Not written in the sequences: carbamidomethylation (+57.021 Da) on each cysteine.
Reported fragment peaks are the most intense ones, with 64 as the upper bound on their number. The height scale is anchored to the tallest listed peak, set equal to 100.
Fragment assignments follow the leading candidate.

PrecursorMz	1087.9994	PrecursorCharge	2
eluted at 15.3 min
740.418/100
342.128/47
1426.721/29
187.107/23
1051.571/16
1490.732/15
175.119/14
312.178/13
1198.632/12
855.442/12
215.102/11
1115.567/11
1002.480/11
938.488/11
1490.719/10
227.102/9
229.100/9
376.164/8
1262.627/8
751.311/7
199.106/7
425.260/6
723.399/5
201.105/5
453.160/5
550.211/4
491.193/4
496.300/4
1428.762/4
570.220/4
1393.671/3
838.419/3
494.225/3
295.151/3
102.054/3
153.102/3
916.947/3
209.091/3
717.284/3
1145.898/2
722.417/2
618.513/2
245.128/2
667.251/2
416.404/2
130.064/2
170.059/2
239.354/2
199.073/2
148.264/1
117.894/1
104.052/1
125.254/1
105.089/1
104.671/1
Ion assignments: y(1) 175.119, y(2) 312.178, y(3) 425.260, y(4) 496.300, y(6) 740.418, y(7) 855.442, y(8) 1002.480, y(9) 1115.567, y(10) 1262.627, y(11) 1393.671, y(12) 1490.732, b(2) 215.102, y(2)-NH3 295.151, y(6)-NH3 723.399, y(7)-NH3 838.419, y(8)-CH4SO 938.488, y(9)-CH4SO 1051.571, y(10)-CH4SO 1198.632, y(12)-CH4SO 1426.721, b(6)-H2O 667.251, a(2) 187.107, EP-CO internal 199.106, PM-CO internal 201.105, EP-H2O internal 209.091, EP internal 227.102, PM internal 229.100, PF internal 245.128, PED internal 342.128, DPMF internal 491.193, PEDPM internal 570.220, PMFLM(ox)D internal 751.311, imm(E) 102.054, imm(M) 104.052
Proposed peptide: DVEPEDPMFLM(ox)DPFAIHR (0.99)
Molecular formula: C97H143N23O30S2
Calculated monoisotopic mass: 2173.9813 Da
Share of listed intensity explained: 86%
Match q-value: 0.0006

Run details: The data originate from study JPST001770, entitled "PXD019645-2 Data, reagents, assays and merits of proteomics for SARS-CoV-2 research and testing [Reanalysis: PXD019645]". Peptides were generated by digestion with trypsin. Tandem mass spectra were obtained on Orbitrap Fusion Lumos.